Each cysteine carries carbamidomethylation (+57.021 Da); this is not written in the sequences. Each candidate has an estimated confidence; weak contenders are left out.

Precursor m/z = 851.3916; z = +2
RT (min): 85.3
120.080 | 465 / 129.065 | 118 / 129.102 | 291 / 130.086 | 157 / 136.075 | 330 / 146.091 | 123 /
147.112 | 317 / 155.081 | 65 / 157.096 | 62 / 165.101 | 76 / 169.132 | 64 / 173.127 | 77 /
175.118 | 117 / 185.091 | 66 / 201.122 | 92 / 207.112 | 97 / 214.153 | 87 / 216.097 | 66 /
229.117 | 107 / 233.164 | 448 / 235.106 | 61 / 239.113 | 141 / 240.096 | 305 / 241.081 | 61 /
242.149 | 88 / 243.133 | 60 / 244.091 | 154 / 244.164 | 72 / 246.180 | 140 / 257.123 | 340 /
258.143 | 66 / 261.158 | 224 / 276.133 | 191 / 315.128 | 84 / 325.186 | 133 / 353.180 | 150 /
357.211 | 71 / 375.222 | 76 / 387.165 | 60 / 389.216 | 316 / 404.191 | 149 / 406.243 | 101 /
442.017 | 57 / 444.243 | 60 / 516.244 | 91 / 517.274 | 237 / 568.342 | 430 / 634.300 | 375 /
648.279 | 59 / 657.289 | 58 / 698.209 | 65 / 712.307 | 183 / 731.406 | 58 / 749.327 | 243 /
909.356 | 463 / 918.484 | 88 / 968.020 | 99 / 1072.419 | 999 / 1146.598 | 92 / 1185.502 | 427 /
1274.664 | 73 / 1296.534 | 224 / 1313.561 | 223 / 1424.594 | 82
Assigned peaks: 120.080 imm F, 129.102 y1-H2O, 130.086 y1-NH3, 136.075 imm Y, 147.112 y1, 201.122 internal EV-CO, 214.153 internal QI-CO, 229.117 internal EV, 233.164 a2, 242.149 internal QI, 246.180 y2, 257.123 internal QQ, 261.158 b2, 276.133 internal FQ, 357.211 y3-H2O, 375.222 y3, 389.216 b3, 404.191 internal FQQ, 517.274 b4, 634.300 y6, 648.279 y11-H2O 2+, 657.289 y11 2+, 712.307 y12-H2O 2+, 749.327 y7, 909.356 y8, 1072.419 y9, 1185.502 y10, 1296.534 y11-NH3, 1313.561 y11, 1424.594 y12-NH3
Sequences that fit:
  LFQQIYCDGSDEVK, high
Modifications: only the fixed ones
Formula: C74H112N18O26S
Mass error: -1.7 ppm
Explained intensity: 68%
Backbone bonds with an ion: 10 of 13
Protein: SGT1 homolog, MIS12 kinetochore complex assembly cochaperone (SUGT1, A0A671WQ40)
Position in protein: 270-283
Species: Sparus aurata
Observed mass: 1700.769 Da

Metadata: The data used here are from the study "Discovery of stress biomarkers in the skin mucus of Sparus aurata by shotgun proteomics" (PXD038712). The sample comes from Sparus aurata. Sample conditions: material: skin mucus; treatment: hypoxia. The proteins were cleaved with trypsin. Instrument | Q Exactive.